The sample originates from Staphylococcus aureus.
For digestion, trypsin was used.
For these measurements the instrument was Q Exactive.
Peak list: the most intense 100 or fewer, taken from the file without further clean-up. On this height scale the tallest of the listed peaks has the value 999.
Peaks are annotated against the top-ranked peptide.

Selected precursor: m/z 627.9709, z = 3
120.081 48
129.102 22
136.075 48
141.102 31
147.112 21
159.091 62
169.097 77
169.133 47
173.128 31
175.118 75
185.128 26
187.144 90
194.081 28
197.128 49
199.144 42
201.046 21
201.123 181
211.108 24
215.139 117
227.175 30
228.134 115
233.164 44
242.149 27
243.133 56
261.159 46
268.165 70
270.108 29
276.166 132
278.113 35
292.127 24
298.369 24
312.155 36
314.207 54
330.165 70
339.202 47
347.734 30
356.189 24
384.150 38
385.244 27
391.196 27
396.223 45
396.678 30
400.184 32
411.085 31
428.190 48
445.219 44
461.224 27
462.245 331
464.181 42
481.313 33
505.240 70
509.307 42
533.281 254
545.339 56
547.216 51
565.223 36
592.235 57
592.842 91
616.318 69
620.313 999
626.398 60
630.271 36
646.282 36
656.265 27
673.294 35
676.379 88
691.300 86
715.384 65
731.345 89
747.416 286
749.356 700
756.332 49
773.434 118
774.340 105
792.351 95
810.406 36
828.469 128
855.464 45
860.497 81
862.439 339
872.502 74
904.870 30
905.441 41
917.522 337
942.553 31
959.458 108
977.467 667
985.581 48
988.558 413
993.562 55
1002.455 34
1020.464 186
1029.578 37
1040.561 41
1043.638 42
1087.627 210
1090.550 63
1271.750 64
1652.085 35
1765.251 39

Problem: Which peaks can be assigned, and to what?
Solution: y1 +R 175.118, y2 +T 276.166, y3 +W 462.245, y4 +A 533.281, y5 +S 620.313, y6 +E 749.356, y7 +L 862.439, y8 +D 977.467, y9 +I 1090.550, b2 +VQ 228.134, b3 +Y 391.196, b4 +N 505.240, b6 +GE 691.300, b7 +T 792.351, b8 +I 905.441, b9 +D 1020.464, y3-NH3 445.219, y6-H2O 731.345, y8-H2O 959.458, b2-NH3 211.108, b6-H2O 673.294, b7-H2O 774.340, b9-H2O 1002.455, int. TI-CO 187.144, int. TI-H2O 197.128, int. TI 215.139, int. LE 243.133, int. YN 278.113, int. QY 292.127, int. TID-H2O 312.155, int. TID 330.165, imm Y 136.075, imm W 159.091

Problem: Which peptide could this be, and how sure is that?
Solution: VQYNGETIDLESAWTR, 99%

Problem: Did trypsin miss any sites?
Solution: Zero missed sites.

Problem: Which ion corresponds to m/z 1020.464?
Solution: The ion observed at m/z 1020.464 is b9. It represents the first 9 residues (VQYNGETID), charge 1+.